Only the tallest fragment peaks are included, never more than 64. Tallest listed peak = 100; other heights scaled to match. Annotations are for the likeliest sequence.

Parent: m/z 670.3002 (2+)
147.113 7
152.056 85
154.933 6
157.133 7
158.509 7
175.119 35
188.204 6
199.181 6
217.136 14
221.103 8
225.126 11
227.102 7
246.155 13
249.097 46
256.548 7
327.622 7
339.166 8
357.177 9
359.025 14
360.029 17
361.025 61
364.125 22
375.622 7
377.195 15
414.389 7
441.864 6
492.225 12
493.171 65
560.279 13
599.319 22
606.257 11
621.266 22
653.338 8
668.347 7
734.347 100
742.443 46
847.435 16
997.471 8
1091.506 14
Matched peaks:
175.119  y1 +R
246.155  y2 +A
377.195  y3 +M
492.225  y4 +D
621.266  y5 +E
734.347  y6 +L
847.435  y7 +I
1091.506  y9 +DE
249.097  b2 +[-17.0265]-QH
364.125  b3 +D
493.171  b4 +E
606.257  b5 +I
221.103  a2
First choice: [-17.0265]-QHDEILEDMAR
Estimated confidence: 99%
Other candidates: none
Mods: cyclisation to pyroglutamate on the N-terminus; Elemental formula: C55H86N16O21S; Calculated monoisotopic mass: 1338.5874 Da; Mass error: -1.2 ppm; Explained intensity: 49%; Protein match: VWFA domain-containing protein (vwa-8, Q19346); Residues: 702-712; Protein's organism: Caenorhabditis elegans; Neutral mass: 1338.586 Da

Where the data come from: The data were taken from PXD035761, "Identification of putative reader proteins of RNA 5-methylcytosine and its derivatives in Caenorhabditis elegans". The biological source of the sample is Caenorhabditis elegans. Sample details: material: whole worm lysate, RNA bait pulldown; time: gravid adult; medium: NGM plates with E. coli HB101. Proteolytic enzyme: trypsin. Data acquired on Q Exactive. The software merged each recognised isotope cluster into one peak at charge 1.